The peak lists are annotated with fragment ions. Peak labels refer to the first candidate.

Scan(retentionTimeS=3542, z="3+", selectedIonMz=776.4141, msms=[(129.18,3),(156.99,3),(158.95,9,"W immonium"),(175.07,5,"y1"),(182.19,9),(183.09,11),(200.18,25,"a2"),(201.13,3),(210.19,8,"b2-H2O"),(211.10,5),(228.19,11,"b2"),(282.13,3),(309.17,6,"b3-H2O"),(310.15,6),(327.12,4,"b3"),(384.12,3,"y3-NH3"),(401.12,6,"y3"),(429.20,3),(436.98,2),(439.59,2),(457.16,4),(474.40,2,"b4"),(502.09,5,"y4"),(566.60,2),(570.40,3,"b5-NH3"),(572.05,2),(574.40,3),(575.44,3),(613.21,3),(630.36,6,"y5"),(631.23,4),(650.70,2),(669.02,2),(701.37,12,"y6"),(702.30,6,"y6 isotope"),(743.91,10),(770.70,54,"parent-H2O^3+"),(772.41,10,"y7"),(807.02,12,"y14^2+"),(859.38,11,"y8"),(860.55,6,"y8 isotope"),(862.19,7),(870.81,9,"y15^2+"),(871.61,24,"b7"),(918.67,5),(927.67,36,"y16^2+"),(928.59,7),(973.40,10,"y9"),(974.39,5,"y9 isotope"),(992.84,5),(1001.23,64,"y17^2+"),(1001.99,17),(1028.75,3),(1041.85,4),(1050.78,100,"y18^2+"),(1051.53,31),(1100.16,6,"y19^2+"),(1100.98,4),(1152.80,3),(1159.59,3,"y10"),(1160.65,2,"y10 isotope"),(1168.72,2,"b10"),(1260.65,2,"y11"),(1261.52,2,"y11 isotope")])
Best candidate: QVVFLQRPVTWNSAAQTPER (0.99)
Mods: none; Chemical formula: C104H163N31O30; Observed mass: 2326.220 Da; Order not shown by the fragments: P8-V9, P18-E19

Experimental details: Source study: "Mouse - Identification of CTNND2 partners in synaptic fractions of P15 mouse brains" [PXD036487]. Sample organism: Mus musculus. Cleavage enzyme: trypsin. MS/MS on Orbitrap Fusion, fragmentation by HCD. Fragment m/z values are accurate only to about 0.5.